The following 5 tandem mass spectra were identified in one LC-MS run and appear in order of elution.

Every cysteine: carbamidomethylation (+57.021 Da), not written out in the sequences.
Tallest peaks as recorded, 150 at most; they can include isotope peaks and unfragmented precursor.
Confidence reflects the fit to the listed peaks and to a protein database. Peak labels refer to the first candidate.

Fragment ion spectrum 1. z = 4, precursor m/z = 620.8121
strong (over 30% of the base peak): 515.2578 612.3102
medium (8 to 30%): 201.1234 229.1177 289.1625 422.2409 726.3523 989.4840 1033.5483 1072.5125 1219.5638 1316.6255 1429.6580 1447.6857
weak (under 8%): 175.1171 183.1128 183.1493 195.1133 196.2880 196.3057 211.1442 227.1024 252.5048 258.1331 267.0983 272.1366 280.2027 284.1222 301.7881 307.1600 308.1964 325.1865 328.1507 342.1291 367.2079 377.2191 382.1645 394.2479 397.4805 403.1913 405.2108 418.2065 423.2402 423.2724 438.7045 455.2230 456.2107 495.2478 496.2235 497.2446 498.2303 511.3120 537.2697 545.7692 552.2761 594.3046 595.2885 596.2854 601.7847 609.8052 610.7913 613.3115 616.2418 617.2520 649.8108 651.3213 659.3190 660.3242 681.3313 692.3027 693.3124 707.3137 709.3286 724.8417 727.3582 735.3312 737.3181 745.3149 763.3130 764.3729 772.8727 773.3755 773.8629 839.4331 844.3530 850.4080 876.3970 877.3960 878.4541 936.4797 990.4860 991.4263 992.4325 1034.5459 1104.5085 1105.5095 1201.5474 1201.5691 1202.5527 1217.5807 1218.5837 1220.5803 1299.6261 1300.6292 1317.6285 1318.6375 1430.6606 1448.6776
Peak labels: 175.1171 is y1 | 289.1625 is y2 | 418.2065 is y3 | 515.2578 is y4 | 258.1331 is y4 2+ | 612.3102 is y5 | 726.3523 is y6 | 839.4331 is y7 | 936.4797 is y8 | 1033.5483 is y9 | 229.1177 is b2 | 844.3530 is b7 | 991.4263 is b8 | 496.2235 is b8 2+ | 1104.5085 is b9 | 1217.5807 is b10 | 1318.6375 is b11 | 1447.6857 is b12 | 772.8727 is b13 2+ | 272.1366 is y2-NH3 | 497.2446 is y4-H2O | 498.2303 is y4-NH3 | 594.3046 is y5-H2O | 595.2885 is y5-NH3 | 709.3286 is y6-NH3 | 878.4541 is y15-H2O 2+ | 1429.6580 is b12-H2O | 201.1234 is a2 | 183.1493 is int(PL-CO) | 195.1133 is int(PP) | 211.1442 is int(PL) | 227.1024 is int(EP) | 308.1964 is int(PPL) | 325.1865 is int(PLN) | 328.1507 is int(TEP) | 342.1291 is int(PED) | 422.2409 is int(PPLN) | 763.3130 is int(PEDHHF) | 423.2402 is int(PPLN) isotope | 613.3115 is y5 isotope | 727.3582 is y6 isotope | 992.4325 is b8 isotope | 1034.5459 is y9 isotope | 1105.5095 is b9 isotope | 1218.5837 is b10 isotope | 1430.6606 is b12-H2O isotope | 1448.6776 is b12 isotope
Best hit: VEPEDHHFLLTEPPLNPPENR (prob. 99%)

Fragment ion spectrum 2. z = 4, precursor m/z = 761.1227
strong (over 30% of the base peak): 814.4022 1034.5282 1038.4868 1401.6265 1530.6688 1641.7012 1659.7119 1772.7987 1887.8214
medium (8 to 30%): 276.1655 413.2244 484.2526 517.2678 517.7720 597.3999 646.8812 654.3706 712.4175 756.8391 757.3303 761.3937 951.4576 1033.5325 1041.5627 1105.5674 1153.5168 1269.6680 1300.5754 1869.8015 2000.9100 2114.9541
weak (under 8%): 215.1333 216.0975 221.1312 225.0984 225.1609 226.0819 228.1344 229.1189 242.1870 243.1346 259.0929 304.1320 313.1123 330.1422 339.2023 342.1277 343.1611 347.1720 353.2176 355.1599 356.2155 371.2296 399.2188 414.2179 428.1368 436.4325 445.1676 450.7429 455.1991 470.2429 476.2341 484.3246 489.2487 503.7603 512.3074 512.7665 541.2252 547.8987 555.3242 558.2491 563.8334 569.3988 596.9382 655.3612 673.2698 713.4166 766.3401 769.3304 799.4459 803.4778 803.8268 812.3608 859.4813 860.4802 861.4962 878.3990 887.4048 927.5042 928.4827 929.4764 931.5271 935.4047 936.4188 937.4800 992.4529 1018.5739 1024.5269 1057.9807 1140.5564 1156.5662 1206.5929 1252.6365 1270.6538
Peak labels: 276.1655 is y2 | 413.2244 is y3 | 484.2526 is y4 | 654.3706 is y6 | 814.4022 is y7 | 951.4576 is y8 | 476.2341 is y8 2+ | 1038.4868 is y9 | 1153.5168 is y10 | 1300.5754 is y11 | 1401.6265 is y12 | 1530.6688 is y13 | 1659.7119 is y14 | 1772.7987 is y15 | 1887.8214 is y16 | 2000.9100 is y17 | 2114.9541 is y18 | 1057.9807 is y18 2+ | 242.1870 is b2 | 371.2296 is b3 | 597.3999 is b5 | 712.4175 is b6 | 799.4459 is b7 | 927.5042 is b8 | 1041.5627 is b9 | 1269.6680 is b11 | 756.8391 is y13-H2O 2+ | 757.3303 is y13-NH3 2+ | 1641.7012 is y14-H2O | 878.3990 is y15-NH3 2+ | 1869.8015 is y16-H2O | 935.4047 is y16-H2O 2+ | 992.4529 is y17-NH3 2+ | 225.1609 is b2-NH3 | 353.2176 is b3-H2O | 1024.5269 is b9-NH3 | 512.7665 is b9-NH3 2+ | 1252.6365 is b11-NH3 | 569.3988 is a5 | 216.0975 is int(SQ) | 225.0984 is int(SH) | 228.1344 is int(NL) | 229.1189 is int(ID) | 243.1346 is int(EL) | 259.0929 is int(EE) | 330.1422 is int(SQN) | 343.1611 is int(NLD) | 356.2155 is int(ELI) | 445.1676 is int(DSQN) | 713.4166 is b6 isotope
Best hit: LKELIDSQNLDLEETFDSHCGIAHTR (prob. 99%)

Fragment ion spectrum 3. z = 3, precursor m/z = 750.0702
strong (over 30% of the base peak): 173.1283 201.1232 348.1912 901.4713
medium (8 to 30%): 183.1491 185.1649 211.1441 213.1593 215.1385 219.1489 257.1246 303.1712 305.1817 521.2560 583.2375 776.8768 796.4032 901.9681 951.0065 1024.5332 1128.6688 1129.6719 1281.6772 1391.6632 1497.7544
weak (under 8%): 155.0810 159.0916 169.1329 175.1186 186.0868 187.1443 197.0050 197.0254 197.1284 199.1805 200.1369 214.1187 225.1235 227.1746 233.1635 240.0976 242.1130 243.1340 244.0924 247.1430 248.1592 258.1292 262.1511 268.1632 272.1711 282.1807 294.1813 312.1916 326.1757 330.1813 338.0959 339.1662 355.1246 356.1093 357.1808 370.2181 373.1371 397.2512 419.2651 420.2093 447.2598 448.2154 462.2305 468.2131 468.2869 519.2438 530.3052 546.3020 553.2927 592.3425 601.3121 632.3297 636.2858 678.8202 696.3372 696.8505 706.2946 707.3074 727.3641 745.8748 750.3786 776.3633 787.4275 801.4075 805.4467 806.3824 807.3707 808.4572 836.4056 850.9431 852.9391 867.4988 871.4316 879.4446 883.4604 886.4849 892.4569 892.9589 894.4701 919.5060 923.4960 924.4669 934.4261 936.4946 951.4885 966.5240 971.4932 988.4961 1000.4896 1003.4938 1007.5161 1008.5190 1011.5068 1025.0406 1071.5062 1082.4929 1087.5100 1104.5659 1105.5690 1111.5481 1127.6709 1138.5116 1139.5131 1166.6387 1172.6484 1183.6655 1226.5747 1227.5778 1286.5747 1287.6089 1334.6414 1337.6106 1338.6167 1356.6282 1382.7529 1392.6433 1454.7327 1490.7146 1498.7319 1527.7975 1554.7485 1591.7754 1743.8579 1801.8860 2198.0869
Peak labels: 248.1592 is y2 | 305.1817 is y3 | 420.2093 is y4 | 521.2560 is y5 | 636.2858 is y6 | 836.4056 is y8 | 1334.6414 is y13 | 1391.6632 is y14 | 696.3372 is y14 2+ | 1490.7146 is y15 | 745.8748 is y15 2+ | 1591.7754 is y16 | 796.4032 is y16 2+ | 852.9391 is y17 2+ | 901.4713 is y18 2+ | 951.0065 is y19 2+ | 1024.5332 is y20 2+ | 201.1232 is b2 | 348.1912 is b3 | 447.2598 is b4 | 892.4569 is y18-H2O 2+ | 330.1813 is b3-H2O | 173.1283 is a2 | 419.2651 is a4 | 169.1329 is int(VP-CO) | 183.1491 is int(PL-CO) | 187.1443 is int(LT-CO) | 197.1284 is int(VP) | 211.1441 is int(PL) | 214.1187 is int(VGG) | 215.1385 is int(LT) | 219.1489 is int(VF-CO) | 247.1430 is int(VF) | 294.1813 is int(PLT-H2O) | 312.1916 is int(PLT) | 892.9589 is y18-H2O 2+ isotope | 901.9681 is y18 2+ isotope | 1025.0406 is y20 2+ isotope
Best hit: TVFVPLTVGGGIRDTVDTDGTK (prob. 90%)

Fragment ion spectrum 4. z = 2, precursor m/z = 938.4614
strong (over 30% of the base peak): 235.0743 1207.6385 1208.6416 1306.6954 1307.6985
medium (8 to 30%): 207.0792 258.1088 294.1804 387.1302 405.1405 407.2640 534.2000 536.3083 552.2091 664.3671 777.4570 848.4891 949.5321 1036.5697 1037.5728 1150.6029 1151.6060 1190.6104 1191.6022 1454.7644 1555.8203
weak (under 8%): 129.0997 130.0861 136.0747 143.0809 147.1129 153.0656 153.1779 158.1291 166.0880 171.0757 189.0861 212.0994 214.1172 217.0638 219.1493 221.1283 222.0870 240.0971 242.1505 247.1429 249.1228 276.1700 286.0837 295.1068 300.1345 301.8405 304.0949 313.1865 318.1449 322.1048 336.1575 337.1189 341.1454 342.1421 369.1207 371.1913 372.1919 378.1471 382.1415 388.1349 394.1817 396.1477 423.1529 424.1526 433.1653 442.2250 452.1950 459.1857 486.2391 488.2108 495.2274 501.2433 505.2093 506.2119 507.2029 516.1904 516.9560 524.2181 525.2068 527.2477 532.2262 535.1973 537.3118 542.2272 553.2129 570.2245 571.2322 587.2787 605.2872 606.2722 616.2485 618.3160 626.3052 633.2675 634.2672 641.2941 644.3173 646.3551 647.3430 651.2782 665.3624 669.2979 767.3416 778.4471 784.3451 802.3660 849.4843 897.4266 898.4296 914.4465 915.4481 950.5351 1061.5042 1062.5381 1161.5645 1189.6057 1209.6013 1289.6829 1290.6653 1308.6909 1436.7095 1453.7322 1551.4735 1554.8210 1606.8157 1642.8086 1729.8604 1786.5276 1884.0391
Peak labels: 147.1129 is y1 | 294.1804 is y2 | 407.2640 is y3 | 536.3083 is y4 | 664.3671 is y5 | 777.4570 is y6 | 848.4891 is y7 | 949.5321 is y8 | 1036.5697 is y9 | 1150.6029 is y10 | 1207.6385 is y11 | 1306.6954 is y12 | 1554.8210 is y14 | 235.0743 is b2 | 322.1048 is b3 | 423.1529 is b4 | 570.2245 is b5 | 669.2979 is b6 | 130.0861 is y1-NH3 | 276.1700 is y2-H2O | 646.3551 is y5-H2O | 647.3430 is y5-NH3 | 1189.6057 is y11-H2O | 1190.6104 is y11-NH3 | 1289.6829 is y12-NH3 | 171.0757 is b2-CH4SO | 217.0638 is b2-H2O | 258.1088 is b3-CH4SO | 304.0949 is b3-H2O | 405.1405 is b4-H2O | 552.2091 is b5-H2O | 651.2782 is b6-H2O | 207.0792 is a2 | 542.2272 is a5 | 641.2941 is a6 | 189.0861 is int(ST) | 219.1493 is int(FV-CO) | 221.1283 is int(TF-CO) | 242.1505 is int(IQ) | 247.1429 is int(FV) | 249.1228 is int(TF) | 313.1865 is int(AIQ) | 318.1449 is int(STF-H2O) | 336.1575 is int(STF) | 371.1913 is int(IQE) | 372.1919 is int(IQE) isotope | 424.1526 is b4 isotope | 537.3118 is y4 isotope | 553.2129 is b5-H2O isotope | 571.2322 is b5 isotope | 950.5351 is y8 isotope | 1037.5728 is y9 isotope | 1151.6060 is y10 isotope | 1208.6416 is y11 isotope | 1307.6985 is y12 isotope | 1308.6909 is y12 2nd isotope
Best hit: M(ox)SSTFVGNSTAIQELFK (prob. 99%)

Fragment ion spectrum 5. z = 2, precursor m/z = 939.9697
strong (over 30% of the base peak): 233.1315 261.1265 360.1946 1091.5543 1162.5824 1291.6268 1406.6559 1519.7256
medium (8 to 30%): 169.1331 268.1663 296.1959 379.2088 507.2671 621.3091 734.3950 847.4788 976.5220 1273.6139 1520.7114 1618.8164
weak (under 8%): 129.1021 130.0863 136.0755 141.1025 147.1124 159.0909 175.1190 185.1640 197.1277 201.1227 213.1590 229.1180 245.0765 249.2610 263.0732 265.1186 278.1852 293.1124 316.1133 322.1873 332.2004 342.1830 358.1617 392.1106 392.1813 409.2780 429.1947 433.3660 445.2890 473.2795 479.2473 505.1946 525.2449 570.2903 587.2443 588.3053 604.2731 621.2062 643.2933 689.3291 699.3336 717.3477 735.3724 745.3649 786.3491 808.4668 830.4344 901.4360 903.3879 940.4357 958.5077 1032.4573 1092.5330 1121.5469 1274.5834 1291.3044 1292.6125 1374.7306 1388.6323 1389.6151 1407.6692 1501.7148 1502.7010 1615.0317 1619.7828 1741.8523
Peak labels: 175.1190 is y1 | 322.1873 is y2 | 379.2088 is y3 | 507.2671 is y4 | 621.3091 is y5 | 734.3950 is y6 | 847.4788 is y7 | 976.5220 is y8 | 1091.5543 is y9 | 1162.5824 is y10 | 1291.6268 is y11 | 1406.6559 is y12 | 1519.7256 is y13 | 1618.8164 is y14 | 261.1265 is b2 | 360.1946 is b3 | 473.2795 is b4 | 588.3053 is b5 | 717.3477 is b6 | 1032.4573 is b9 | 958.5077 is y8-H2O | 1273.6139 is y11-H2O | 1388.6323 is y12-H2O | 1501.7148 is y13-H2O | 197.1277 is b2-CH4SO | 296.1959 is b3-CH4SO | 342.1830 is b3-H2O | 409.2780 is b4-CH4SO | 570.2903 is b5-H2O | 699.3336 is b6-H2O | 233.1315 is a2 | 332.2004 is a3 | 185.1640 is int(LV-CO) | 201.1227 is int(LD-CO) | 213.1590 is int(LV) | 229.1180 is int(LD) | 245.0765 is int(DE) | 316.1133 is int(DEA) | 358.1617 is int(LDE) | 429.1947 is int(LDEA) | 1407.6692 is y12 isotope
Best hit: M(ox)LVLDEADELLNQGFR (prob. 99%)

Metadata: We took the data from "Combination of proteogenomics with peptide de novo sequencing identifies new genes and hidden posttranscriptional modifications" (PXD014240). Material from Sordaria macrospora was analysed. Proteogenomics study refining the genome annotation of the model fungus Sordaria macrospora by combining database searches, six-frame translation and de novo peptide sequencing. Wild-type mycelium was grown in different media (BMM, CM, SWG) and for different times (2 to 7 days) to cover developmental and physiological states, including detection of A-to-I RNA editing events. Conditions of this sample: strain: R19027 (wild type); genotype: wild type; genome: PRJNA391581; material: mycelium; time: 7 days; medium: BMM liquid medium; method: trypsin digestion, pH 8. Proteolysis was carried out with trypsin.